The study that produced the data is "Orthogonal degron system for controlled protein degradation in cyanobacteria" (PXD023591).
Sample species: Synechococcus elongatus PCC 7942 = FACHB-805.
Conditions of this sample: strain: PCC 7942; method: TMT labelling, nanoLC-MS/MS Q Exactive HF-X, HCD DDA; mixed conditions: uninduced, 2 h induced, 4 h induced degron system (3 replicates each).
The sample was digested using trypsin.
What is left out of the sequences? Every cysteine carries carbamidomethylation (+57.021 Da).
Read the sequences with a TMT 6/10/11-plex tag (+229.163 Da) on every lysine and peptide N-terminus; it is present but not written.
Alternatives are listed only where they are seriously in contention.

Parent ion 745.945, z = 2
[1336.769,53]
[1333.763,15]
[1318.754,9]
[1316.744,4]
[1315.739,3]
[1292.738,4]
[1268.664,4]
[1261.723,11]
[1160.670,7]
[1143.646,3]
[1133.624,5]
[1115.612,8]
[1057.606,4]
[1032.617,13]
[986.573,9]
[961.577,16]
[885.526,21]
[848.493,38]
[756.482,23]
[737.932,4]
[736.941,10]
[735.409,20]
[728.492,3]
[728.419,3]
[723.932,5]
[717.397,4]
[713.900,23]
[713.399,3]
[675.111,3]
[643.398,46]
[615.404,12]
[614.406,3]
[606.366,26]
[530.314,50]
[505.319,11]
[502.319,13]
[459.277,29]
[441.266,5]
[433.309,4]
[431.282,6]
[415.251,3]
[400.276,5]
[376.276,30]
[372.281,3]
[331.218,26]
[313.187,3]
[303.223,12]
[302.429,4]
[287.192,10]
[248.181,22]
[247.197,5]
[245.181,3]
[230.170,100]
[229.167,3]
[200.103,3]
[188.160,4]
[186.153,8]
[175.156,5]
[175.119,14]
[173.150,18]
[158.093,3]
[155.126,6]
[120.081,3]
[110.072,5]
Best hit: TQAILETEK (confident)
Mods: only the fixed ones | Molecular formula: C60[13C]8H117N13[15N]2O21 | Explained intensity: 66% | Residues the ladder does not order: none
Explained peaks: [(200.103, "internal-QA"), (230.170, "tag ion"), (303.223, "a_1"), (313.187, "internal-QAI"), (331.218, "b_1"), (376.276, "y_1"), (431.282, "a_2"), (441.266, "b_2-H2O"), (459.277, "b_2"), (502.319, "a_3"), (505.319, "y_2"), (530.314, "b_3"), (606.366, "y_3"), (615.404, "a_4"), (643.398, "b_4"), (717.397, "y_4-H2O"), (728.492, "a_5"), (735.409, "y_4"), (736.941, "prec-H2O^2"), (756.482, "b_5"), (848.493, "y_5"), (885.526, "b_6"), (961.577, "y_6"), (986.573, "b_7"), (1032.617, "y_7"), (1115.612, "b_8"), (1143.646, "y_8-NH3"), (1160.670, "y_8")]